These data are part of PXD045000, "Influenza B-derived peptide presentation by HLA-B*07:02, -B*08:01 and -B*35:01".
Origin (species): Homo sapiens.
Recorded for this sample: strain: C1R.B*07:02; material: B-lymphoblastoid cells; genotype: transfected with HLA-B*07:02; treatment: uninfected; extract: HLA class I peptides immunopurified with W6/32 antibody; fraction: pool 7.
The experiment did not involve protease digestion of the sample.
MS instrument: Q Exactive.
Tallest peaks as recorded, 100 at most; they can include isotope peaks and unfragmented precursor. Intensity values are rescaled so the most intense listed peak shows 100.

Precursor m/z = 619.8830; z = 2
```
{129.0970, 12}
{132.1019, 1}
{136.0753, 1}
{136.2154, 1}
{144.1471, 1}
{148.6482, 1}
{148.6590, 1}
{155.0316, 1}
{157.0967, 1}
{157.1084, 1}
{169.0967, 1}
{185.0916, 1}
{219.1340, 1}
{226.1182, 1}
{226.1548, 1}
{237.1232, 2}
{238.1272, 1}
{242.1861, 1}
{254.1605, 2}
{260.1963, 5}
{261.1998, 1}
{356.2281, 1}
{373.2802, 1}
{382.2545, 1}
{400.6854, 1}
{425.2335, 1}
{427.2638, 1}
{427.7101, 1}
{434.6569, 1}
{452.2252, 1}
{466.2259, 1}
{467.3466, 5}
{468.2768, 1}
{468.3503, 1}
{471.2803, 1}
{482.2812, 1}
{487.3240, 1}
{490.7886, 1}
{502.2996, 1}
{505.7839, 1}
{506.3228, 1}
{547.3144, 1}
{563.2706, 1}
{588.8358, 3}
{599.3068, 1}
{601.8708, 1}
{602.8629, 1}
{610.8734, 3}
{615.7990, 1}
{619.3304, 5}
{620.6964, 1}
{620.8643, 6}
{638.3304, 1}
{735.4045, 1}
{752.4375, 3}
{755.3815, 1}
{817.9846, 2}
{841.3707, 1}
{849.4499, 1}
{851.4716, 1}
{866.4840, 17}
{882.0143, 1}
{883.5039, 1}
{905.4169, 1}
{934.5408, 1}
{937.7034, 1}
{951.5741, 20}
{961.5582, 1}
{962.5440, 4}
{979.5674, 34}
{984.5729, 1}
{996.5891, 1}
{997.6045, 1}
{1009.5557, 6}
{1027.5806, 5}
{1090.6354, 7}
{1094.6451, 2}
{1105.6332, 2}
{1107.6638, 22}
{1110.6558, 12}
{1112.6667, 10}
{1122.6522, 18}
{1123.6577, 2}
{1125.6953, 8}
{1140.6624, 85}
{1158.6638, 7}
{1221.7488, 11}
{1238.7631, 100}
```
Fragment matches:
132.1019 → y1 +L
260.1963 → y2 +K
373.2802 → y3 +L
487.3240 → y4 +N
1110.6558 → y10
226.1548 → b2 +KP
382.2545 → b3 +R
752.4375 → b7
866.4840 → b8 +N
979.5674 → b9 +L
1107.6638 → b10 +K
242.1861 → y2-18
996.5891 → y9-17
547.3144 → y10-17^2+
849.4499 → b8-17
425.2335 → b8-17^2+
961.5582 → b9-18
962.5440 → b9-17
1090.6354 → b10-17
951.5741 → a9
610.8734 → precursor-18^2+
1238.7631 → precursor
356.2281 → internal-NLK
261.1998 → y2 iso1
Match: KPRLAGENLKL (99%)
Mods: none; Chemical formula: C55H99N17O15; Share of listed intensity explained: 52%; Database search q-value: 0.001; From protein: DDB1- and CUL4-associated factor 12 (DCAF12, Q5T6F0); Organism: Homo sapiens; Observed mass: 1237.751 Da; Order taken from the database: L4-E7